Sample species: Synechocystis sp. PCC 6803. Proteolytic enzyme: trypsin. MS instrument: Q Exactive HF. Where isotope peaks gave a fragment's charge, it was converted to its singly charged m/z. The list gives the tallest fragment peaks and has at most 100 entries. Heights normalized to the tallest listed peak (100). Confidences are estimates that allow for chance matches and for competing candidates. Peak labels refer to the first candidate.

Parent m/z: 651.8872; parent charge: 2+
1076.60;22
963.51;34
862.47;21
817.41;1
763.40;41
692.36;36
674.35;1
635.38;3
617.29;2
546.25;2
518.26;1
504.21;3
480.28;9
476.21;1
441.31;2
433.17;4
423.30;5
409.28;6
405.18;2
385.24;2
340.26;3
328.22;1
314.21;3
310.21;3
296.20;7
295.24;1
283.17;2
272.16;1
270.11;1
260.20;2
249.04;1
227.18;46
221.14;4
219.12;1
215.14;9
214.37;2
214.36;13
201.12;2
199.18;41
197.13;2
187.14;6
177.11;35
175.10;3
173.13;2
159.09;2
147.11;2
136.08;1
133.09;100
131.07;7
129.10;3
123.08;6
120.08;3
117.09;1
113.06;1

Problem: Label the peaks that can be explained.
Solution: 129.10 is y1-H2O, 136.08 is imm. Y, 147.11 is y1, 173.13 is int. TV-CO, 187.14 is int. IT-CO, 197.13 is int. IT-H2O, 199.18 is a2, 201.12 is int. TV, 215.14 is int. IT, 227.18 is b2, 260.20 is y2, 270.11 is int. PDG, 272.16 is int. TVA, 296.20 is int. ITV-H2O, 310.21 is int. LIT-H2O, 314.21 is int. ITV, 328.22 is int. LIT, 340.26 is b3, 385.24 is int. ITVA, 423.30 is b4-H2O, 433.17 is int. PDGY, 441.31 is b4, 480.28 is y4, 546.25 is int. PDGYL, 674.35 is y6-H2O, 692.36 is y6, 763.40 is y7, 862.47 is y8, 963.51 is y9, 1076.60 is y10

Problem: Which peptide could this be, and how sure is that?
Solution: LLITVAPDGYLK (prob. 99%)

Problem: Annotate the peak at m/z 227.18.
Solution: It is b2 at m/z 227.18: the first 2 residues (LL), charge 1+.

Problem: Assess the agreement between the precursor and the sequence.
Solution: Calc. m/z 651.8870, error +0.3 ppm.

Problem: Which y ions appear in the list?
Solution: y1, y2, y4, y6, y7, y8, y9 and y10.

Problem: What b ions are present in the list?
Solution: b2, b3 and b4.